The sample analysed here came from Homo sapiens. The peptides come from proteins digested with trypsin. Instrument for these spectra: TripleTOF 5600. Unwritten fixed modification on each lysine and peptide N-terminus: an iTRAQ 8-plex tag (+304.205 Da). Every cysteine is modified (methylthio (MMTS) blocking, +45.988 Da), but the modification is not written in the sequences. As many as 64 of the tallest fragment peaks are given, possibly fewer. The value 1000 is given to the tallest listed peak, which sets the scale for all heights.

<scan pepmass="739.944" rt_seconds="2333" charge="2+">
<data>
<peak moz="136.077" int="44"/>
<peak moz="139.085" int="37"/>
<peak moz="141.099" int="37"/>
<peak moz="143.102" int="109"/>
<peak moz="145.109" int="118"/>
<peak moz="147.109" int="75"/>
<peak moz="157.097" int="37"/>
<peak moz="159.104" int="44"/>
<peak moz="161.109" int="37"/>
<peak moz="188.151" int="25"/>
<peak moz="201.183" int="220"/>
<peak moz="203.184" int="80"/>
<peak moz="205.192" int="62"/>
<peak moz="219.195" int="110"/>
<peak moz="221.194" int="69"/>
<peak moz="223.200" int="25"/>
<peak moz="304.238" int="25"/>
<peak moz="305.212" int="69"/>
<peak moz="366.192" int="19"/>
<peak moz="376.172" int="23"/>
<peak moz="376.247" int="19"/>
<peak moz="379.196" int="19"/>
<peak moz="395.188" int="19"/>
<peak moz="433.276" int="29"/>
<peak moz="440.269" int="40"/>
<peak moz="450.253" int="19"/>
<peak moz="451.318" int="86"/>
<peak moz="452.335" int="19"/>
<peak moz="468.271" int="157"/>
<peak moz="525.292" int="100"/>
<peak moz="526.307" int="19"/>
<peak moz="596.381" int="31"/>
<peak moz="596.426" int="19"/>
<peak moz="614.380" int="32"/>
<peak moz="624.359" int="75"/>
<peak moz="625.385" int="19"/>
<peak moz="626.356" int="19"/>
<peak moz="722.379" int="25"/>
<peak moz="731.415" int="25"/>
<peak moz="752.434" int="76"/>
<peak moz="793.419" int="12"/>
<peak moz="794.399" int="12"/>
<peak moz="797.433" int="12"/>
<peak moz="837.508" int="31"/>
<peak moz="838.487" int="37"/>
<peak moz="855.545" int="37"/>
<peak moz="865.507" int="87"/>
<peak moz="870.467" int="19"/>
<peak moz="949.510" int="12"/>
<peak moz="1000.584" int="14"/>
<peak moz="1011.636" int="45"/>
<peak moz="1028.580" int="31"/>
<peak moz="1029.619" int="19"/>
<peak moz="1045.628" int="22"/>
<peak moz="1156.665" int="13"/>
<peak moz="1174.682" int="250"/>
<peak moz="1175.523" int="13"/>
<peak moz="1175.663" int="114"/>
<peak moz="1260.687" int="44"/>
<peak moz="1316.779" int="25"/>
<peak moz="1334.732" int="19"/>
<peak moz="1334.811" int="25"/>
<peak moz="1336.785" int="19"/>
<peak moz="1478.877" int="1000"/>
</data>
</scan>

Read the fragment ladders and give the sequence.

Neutral precursor mass: 1477.873 Da, from m/z 739.944 at charge 2+.

b-ion series, N-terminus onward, starting at 1.007 (a proton):
b1 468.271: +467.264 = Y with the terminal +304.21
b2 525.292: +57.021 = G
b3 624.359: +99.067 = V
b4 752.434: +128.075 = Q
b5 865.507: +113.073 = L/I
b6 1028.580: +163.073 = Y
Last b ion to MH+ minus water: 432.29 = K(+304.21)

The assignment is YGVQLYK, and calculation gives its mass as 1477.875 Da. The mass differences alone cannot distinguish L from I.

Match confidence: 0.99
Peaks accounted for:
immonium Y	136.077
whole tag	305.212
y(1)+	451.318
b(1)+	468.271
b(2)+	525.292
a(3)+	596.381
y(2)+	614.380
b(3)+	624.359
b(4)+	752.434
y(4)-H2O+	837.508
y(4)-NH3+	838.487
b(5)+	865.507
b(6)+	1028.580
p+	1478.877